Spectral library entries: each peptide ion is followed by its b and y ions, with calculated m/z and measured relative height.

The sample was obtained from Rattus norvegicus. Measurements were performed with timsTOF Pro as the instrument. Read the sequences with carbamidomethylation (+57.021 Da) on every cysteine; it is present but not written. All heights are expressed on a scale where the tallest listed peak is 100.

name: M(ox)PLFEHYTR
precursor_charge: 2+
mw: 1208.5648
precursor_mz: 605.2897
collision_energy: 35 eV
Mass  RelativeIntensity %  assignment
358.180  46  b3
439.230  26  y3
576.289  54  y4
634.291  16  b5
705.331  100  y5
771.349  52  b6
852.400  73  y6
965.484  39  y7
1062.537  14  y8
END

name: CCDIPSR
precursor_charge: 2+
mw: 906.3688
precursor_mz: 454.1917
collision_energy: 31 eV
Mass  RelativeIntensity %  assignment
262.151  19  y2
321.069  21  b2
359.204  27  y3
436.096  24  b3
472.288  46  y4
587.315  100  y5
747.345  21  y6
END

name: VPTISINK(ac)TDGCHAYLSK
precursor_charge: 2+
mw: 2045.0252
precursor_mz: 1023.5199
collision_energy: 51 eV
Mass  RelativeIntensity %  assignment
298.176  71  b3
347.229  82  y3
411.260  60  b4
498.292  56  b5
510.292  100  y4
581.329  49  y5
611.376  74  b6
718.388  45  y6
725.419  48  b7
878.419  68  y7
895.525  40  b8
935.440  56  y8
996.572  29  b9
1050.467  22  y9
1111.599  45  b10
1151.515  37  y10
1168.621  29  b11
1321.620  30  y11
1435.663  55  y12
1465.710  41  b13
1548.748  35  y13
1635.780  50  y14
END

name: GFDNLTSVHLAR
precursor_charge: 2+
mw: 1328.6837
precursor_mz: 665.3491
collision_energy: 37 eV
Mass  RelativeIntensity %  assignment
359.240  70  y3
434.167  35  b4
496.299  91  y4
547.251  50  b5
682.399  100  y6
783.447  24  y7
834.399  33  b8
896.531  39  y8
1125.601  14  y10
END

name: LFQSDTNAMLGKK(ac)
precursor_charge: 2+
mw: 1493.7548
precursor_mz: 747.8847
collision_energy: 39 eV
Mass  RelativeIntensity %  assignment
261.160  78  b2
317.218  44  y2
374.240  69  y3
389.218  100  b3
476.250  19  b4
487.324  76  y4
591.277  46  b5
618.364  68  y5
689.401  47  y6
692.325  47  b6
803.444  8  y7
806.368  28  b7
877.405  49  b8
904.492  64  y8
1019.519  34  y9
1106.551  71  y10
1121.530  9  b10
1234.610  76  y11
END

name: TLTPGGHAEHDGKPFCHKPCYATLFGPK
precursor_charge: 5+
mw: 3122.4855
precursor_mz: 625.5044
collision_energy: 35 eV
Mass  RelativeIntensity %  assignment
215.139  22  b2
301.187  32  y3
316.187  66  b3
448.255  23  y4
561.340  26  y5
577.289  100  y10++
641.337  32  y11++
662.387  15  y6
709.866  40  y12++
733.424  25  y7
789.881  31  y13++
863.416  24  y14++
864.421  26  b9
896.488  12  y8
911.942  26  y15++
1056.518  5  y9
1153.571  71  y10
1195.064  23  y20++
END

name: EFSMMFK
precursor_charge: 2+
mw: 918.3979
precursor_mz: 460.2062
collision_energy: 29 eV
Mass  RelativeIntensity %  assignment
294.181  20  y2
425.222  100  y3
556.262  48  y4
643.294  59  y5
790.363  11  y6
END

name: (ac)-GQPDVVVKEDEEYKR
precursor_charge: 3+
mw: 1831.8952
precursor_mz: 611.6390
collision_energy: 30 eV
Mass  RelativeIntensity %  assignment
466.277  21  y3
548.767  26  y8++
595.320  23  y4
598.301  33  y9++
647.836  44  y10++
697.370  21  y11++
724.362  5  y5
754.883  46  y12++
803.410  100  y13++
839.389  36  y6
968.432  24  y7
1096.527  23  y8
1195.595  28  y9
1294.664  47  y10
END

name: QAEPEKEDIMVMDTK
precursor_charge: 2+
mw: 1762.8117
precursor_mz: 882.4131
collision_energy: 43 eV
Mass  RelativeIntensity %  assignment
329.146  89  b3
494.228  100  y4
593.296  32  y5
724.337  58  y6
837.421  63  y7
952.448  30  y8
1040.490  14  b9
1270.598  73  b11
1435.681  27  y12
END

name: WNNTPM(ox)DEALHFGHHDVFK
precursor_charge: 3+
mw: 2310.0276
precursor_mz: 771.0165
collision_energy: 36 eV
Mass  RelativeIntensity %  assignment
393.250  59  y3
415.172  63  b3
493.746  63  y8++
618.817  68  y10++
645.336  56  y5
654.336  100  y11++
718.857  61  y12++
765.328  83  b13++
776.371  74  y13++
782.394  65  y6
839.416  20  y7
986.484  18  y8
END

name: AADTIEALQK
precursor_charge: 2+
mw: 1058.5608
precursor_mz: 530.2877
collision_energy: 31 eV
Mass  RelativeIntensity %  assignment
258.108  58  b3
275.171  29  y2
359.156  18  b4
388.255  76  y3
459.293  60  y4
588.335  74  y5
601.283  54  b6
672.320  40  b7
701.419  100  y6
802.467  65  y7
917.494  79  y8
988.531  9  y9
END